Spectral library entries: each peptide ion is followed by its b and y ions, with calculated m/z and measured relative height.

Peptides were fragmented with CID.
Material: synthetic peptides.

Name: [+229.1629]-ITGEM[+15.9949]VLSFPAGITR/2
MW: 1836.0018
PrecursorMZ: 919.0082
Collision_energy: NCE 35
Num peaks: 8
343.2543 50 b1
614.3621 100 y6
630.3660 50 b4
761.4304 50 y7
848.4625 100 y8
961.5466 100 y9
989.5539 50 b7
1494.7621 50 y14

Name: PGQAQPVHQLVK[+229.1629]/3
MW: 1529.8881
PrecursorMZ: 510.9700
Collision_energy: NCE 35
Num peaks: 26
155.0815 3 b2
238.1757 1 y2^2
283.1401 24 b3
354.1772 10 b4
358.7470 4 y4^2
376.2757 40 y1
408.2116 17 b8^2
427.2765 43 y5^2
472.2408 55 b9^2
475.3441 69 y2
476.8107 14 y6^2
482.2358 40 b5
525.3371 91 y7^2
528.7829 20 b10^2
578.3171 13 b11^2
579.2885 3 b6
588.4282 46 y3
589.3664 17 y8^2
624.8849 79 y9^2
678.3569 16 b7
688.9142 17 y10^2
716.4868 25 y4
717.4249 100 y11^2
815.4158 20 b8
853.5457 4 y5
1049.6669 3 y7

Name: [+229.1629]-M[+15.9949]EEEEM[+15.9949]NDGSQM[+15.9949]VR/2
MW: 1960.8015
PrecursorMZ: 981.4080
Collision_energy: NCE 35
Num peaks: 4
693.3348 100 y6
764.3334 10 b4
893.3760 20 b5
1269.4812 70 b8